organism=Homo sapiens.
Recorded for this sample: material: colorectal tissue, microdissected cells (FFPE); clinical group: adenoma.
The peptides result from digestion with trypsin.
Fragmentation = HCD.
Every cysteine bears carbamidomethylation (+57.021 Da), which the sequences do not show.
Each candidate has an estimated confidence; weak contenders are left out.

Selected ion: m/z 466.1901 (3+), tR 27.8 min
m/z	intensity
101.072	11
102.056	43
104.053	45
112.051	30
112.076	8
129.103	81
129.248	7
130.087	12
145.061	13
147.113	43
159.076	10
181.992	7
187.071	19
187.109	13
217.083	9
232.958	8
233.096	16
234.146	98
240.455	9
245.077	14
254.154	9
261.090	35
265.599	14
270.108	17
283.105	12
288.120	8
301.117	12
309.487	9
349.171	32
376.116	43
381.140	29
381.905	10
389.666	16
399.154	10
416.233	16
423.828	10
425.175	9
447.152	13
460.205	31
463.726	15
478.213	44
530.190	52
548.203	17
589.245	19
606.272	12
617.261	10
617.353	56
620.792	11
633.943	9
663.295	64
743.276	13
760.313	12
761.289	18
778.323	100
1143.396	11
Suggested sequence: MEDATAN(deam)GQEDSK (0.99)
Monoisotopic mass: 1395.5460 Da
Source protein: Solute carrier family 26 member 6 (SLC26A6, Q9BXS9)
Residues: 639-651
Taxon: Homo sapiens
Peak identities:
101.072 imm. Q
102.056 imm. E
104.053 imm. M
129.103 y1-H2O
130.087 y1-NH3
147.113 y1
159.076 internal DA-CO
187.071 internal DA
217.083 internal ED-CO
233.096 a2
234.146 y2
245.077 internal ED
261.090 b2
270.108 internal DAT-H2O
288.120 internal DAT
349.171 y3
376.116 b3
389.666 y7++
425.175 y8++
447.152 b4
460.205 y4-H2O
478.213 y4
530.190 b5-H2O
548.203 b5
589.245 y5-NH3
606.272 y5
663.295 y6
760.313 y7-H2O
761.289 y7-NH3
778.323 y7